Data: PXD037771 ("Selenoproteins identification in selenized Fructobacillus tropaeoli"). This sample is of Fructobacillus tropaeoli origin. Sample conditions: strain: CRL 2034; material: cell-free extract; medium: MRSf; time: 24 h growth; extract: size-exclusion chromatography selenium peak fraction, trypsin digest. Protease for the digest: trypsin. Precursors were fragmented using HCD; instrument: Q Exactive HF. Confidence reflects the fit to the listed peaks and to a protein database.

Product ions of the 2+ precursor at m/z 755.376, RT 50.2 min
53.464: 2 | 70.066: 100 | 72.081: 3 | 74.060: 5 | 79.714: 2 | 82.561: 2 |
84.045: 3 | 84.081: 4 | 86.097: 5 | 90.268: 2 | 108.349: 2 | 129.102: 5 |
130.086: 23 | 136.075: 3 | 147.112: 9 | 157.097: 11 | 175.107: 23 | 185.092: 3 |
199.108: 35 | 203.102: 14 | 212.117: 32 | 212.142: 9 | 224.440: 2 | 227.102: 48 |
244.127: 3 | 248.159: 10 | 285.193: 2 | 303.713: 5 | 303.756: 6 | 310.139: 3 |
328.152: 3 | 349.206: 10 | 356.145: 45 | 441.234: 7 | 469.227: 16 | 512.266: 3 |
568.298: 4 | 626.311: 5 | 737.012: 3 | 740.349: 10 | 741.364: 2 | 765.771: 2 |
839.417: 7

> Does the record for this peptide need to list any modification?
No, there is none to report.

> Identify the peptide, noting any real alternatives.
TTPEEIVNNYTTK, high, 99%

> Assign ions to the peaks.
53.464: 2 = ? | 70.066: 100 = imm(P) | 72.081: 3 = imm(V) | 74.060: 5 = a(1) | 79.714: 2 = ? | 82.561: 2 = ? |
84.045: 3 = imm(E-H2O) | 84.081: 4 = imm(K-NH3) | 86.097: 5 = imm(L/I) | 90.268: 2 = ? | 108.349: 2 = ? | 129.102: 5 = y(1)-H2O |
130.086: 23 = y(1)-NH3 | 136.075: 3 = imm(Y) | 147.112: 9 = y(1) | 157.097: 11 = ? | 175.107: 23 = a(2) | 185.092: 3 = b(2)-H2O |
199.108: 35 = internal-TP | 203.102: 14 = b(2) | 212.117: 32 = ? | 212.142: 9 = ? | 224.440: 2 = ? | 227.102: 48 = internal-PE |
244.127: 3 = ? | 248.159: 10 = y(2) | 285.193: 2 = ? | 303.713: 5 = ? | 303.756: 6 = ? | 310.139: 3 = ? |
328.152: 3 = ? | 349.206: 10 = y(3) | 356.145: 45 = internal-PEE | 441.234: 7 = ? | 469.227: 16 = internal-PEEI | 512.266: 3 = y(4) |
568.298: 4 = internal-PEEIV | 626.311: 5 = y(5) | 737.012: 3 = ? | 740.349: 10 = y(6) | 741.364: 2 = ? | 765.771: 2 = ? |
839.417: 7 = y(7)

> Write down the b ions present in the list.
b2.

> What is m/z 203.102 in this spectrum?
You are looking at b(2) at m/z 203.102, which corresponds to the first 2 residues (TT), charge 1+.

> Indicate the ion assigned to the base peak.
m/z 70.066, ion imm(P), the immonium ion of proline.

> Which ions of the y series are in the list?
y1, y2, y3, y4, y5, y6 and y7.